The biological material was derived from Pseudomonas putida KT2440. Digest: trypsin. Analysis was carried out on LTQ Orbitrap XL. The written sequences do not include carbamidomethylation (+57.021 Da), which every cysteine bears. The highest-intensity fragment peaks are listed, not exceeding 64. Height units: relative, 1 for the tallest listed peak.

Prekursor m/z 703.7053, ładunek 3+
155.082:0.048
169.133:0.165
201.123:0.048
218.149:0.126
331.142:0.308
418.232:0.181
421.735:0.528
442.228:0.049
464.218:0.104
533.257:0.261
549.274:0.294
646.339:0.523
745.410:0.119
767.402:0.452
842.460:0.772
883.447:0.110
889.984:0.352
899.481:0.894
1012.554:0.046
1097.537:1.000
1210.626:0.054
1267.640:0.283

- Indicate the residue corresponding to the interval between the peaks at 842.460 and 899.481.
  The gap comes to 57.021. The residue that fits is glycine (G), residue mass 57.021.

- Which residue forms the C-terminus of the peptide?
  Lysine, K.

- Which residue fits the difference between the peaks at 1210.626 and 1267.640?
  The distance between the peaks is 57.014, which fits the residue mass of glycine (G), 57.021.

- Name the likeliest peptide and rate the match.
  1) LGCPDRLAVDIGPVIDAEAK (confidence 99%)

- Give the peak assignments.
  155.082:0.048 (int GP)
169.133:0.165 (unknown)
201.123:0.048 (y2-NH3+)
218.149:0.126 (y2+)
331.142:0.308 (b3+)
418.232:0.181 (y4+)
421.735:0.528 (y8++)
442.228:0.049 (b8++)
464.218:0.104 (unknown)
533.257:0.261 (y5+)
549.274:0.294 (b10++)
646.339:0.523 (y6+)
745.410:0.119 (y7+)
767.402:0.452 (unknown)
842.460:0.772 (y8+)
883.447:0.110 (b8+)
889.984:0.352 (y17++)
899.481:0.894 (y9+)
1012.554:0.046 (y10+)
1097.537:1.000 (b10+)
1210.626:0.054 (b11+)
1267.640:0.283 (b12+)

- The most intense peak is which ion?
  Assignment for m/z 1097.537: b10+, i.e. the first 10 residues (LGCPDRLAVD), charge 1+.

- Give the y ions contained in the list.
  y2, y4, y5, y6, y7, y8, y9, y10 and y17.